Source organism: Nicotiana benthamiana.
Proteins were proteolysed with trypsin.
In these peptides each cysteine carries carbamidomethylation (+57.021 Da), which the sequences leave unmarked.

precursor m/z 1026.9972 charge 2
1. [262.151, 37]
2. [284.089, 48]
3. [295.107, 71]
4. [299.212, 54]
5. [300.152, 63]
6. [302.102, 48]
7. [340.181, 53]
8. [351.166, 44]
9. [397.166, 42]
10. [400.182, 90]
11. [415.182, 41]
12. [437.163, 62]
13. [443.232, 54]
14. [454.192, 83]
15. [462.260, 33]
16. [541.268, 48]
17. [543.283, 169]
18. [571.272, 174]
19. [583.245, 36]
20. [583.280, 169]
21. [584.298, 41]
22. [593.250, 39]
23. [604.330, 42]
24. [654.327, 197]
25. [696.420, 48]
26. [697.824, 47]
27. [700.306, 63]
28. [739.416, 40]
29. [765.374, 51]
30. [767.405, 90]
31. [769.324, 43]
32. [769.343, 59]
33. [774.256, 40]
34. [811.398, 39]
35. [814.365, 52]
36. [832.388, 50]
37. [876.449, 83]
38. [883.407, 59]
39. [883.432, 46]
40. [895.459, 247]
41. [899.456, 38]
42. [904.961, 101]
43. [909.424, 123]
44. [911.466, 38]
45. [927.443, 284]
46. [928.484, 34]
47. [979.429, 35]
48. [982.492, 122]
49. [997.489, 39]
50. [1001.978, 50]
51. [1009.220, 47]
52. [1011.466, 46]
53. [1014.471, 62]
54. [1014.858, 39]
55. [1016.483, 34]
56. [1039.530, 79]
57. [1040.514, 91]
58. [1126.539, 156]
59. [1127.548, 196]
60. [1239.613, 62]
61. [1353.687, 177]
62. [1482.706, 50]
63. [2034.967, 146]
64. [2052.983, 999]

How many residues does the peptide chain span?
Residues: 21.

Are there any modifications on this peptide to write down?
The answer is no.

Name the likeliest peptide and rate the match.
{"EDGLGVENLSGSGAIASAYSR": "high, 99%"}

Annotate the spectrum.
[(262.151, "y2"), (284.089, "b3-H2O"), (302.102, "b3"), (397.166, "b4-H2O"), (400.182, "int GVEN"), (415.182, "b4"), (454.192, "b5-H2O"), (571.272, "b6"), (583.280, "y5"), (654.327, "y6"), (700.306, "b7"), (767.405, "y7"), (811.398, "y17-NH3^2"), (814.365, "b8"), (876.449, "y18^2"), (895.459, "y9"), (904.961, "y19^2"), (909.424, "b9-H2O"), (927.443, "b9"), (982.492, "y10"), (1014.471, "b10"), (1039.530, "y11"), (1126.539, "y12"), (1127.548, "y12 M+1"), (1239.613, "y13"), (1353.687, "y14"), (1482.706, "y15"), (2052.983, "parent")]

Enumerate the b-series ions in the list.
b3, b4, b6, b7, b8, b9 and b10.

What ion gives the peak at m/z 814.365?
That's b8 at m/z 814.365, in other words the first 8 residues (EDGLGVEN), charge 1+.

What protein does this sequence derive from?
Acetyl-CoA carboxylase 1-like isoform X1 (LOC104245666, A0A1U7Y923, Nicotiana sylvestris), residues 1764 to 1784 (other genes whose proteins hold it: 6).

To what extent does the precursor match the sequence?
Calculated m/z: 1026.9953; error: +1.9 ppm.